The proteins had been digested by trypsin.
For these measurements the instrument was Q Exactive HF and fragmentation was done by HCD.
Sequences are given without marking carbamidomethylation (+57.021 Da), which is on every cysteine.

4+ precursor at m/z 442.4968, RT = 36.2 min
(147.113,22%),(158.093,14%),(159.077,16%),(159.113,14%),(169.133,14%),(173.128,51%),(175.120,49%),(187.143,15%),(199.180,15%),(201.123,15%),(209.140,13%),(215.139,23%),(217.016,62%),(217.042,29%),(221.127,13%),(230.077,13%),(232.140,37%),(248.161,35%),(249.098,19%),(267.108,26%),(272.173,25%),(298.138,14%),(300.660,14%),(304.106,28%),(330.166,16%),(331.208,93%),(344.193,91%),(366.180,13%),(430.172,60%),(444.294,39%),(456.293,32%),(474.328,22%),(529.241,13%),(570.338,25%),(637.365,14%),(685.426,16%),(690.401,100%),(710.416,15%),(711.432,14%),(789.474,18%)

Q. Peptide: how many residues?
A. Its length is 15 residues.

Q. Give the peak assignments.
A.
mz,ion
175.120,y1
232.140,y2
331.208,y3
444.294,y4
570.338,y10^2
430.172,b3
529.241,b4
158.093,y1-NH3
366.180,internal EHV

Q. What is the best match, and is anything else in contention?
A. YEHVVSVRPQQLVGR
Chance of being right: 99%
Also possible: none found

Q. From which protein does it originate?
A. Inter-alpha-trypsin inhibitor heavy chain H5 (ITIH5, A2VE29), residues 170 to 184.